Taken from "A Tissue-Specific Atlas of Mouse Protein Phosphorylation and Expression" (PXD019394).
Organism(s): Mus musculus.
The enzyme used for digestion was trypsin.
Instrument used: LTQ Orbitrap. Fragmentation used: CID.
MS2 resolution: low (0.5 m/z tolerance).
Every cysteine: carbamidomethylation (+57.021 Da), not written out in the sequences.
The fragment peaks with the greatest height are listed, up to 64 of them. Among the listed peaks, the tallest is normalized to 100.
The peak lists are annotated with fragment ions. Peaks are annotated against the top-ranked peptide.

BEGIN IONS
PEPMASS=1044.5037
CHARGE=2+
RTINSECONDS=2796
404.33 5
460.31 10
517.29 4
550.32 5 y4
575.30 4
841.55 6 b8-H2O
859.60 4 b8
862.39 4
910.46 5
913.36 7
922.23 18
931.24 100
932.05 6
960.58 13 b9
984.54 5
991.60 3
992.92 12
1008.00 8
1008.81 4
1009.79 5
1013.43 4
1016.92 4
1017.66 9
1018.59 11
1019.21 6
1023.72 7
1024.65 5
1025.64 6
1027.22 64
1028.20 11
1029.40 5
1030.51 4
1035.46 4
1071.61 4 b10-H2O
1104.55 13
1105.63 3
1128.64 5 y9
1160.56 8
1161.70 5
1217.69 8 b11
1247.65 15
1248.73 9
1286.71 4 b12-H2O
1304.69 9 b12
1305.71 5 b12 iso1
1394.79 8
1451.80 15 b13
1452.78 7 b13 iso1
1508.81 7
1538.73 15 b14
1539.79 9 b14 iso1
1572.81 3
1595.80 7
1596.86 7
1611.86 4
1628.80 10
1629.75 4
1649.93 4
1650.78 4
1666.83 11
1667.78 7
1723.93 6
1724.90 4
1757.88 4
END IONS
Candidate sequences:
#1 M[+15.9949]EPTAQGQTEKSFSYVIR: 90%
Mods: oxidation on M1
Molecular formula: C90H142N24O31S
Calculated monoisotopic mass: 2086.9994 Da
Explained intensity: 18%
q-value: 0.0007
Protein's organism: Mus musculus
Precursor neutral mass: 2086.993 Da